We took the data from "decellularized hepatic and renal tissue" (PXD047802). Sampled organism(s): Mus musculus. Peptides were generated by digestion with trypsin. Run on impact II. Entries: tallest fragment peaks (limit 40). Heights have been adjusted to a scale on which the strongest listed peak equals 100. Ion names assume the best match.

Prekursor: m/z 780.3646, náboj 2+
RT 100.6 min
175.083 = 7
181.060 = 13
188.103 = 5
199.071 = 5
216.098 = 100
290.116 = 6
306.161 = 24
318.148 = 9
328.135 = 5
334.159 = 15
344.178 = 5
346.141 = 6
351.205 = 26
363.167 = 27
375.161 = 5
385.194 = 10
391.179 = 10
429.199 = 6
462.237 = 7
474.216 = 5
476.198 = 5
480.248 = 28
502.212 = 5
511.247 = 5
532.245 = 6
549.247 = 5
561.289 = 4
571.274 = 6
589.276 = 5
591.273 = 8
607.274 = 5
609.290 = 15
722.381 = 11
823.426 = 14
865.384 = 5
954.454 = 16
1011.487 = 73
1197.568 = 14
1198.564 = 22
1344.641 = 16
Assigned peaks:
  351.205 y3
  480.248 y4
  609.290 y5
  722.381 y6
  823.426 y7
  954.454 y8
  1011.487 y9
  1197.568 y10
  1344.641 y11
  216.098 b2
  363.167 b3
  549.247 b4
  462.237 y4-18
  591.273 y5-18
  199.071 b2-17
  346.141 b3-17
  188.103 a2
  290.116 int. GMT
  306.161 int. FW-28
  334.159 int. FW
  391.179 int. FWG
  429.199 int. LEEG
  476.198 int. WGMT
Proposed sequence: SQFWGMTLEEGFK
Estimated confidence: near certain
Close rivals: none found
Bonds covered: 9 of 12
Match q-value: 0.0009
Protein match: Tubulointerstitial nephritis antigen-like (Tinag, Q9WUR0)
Protein's organism: Mus musculus
Observed mass: 1558.715 Da
Peptide ends: one end was not made by the enzyme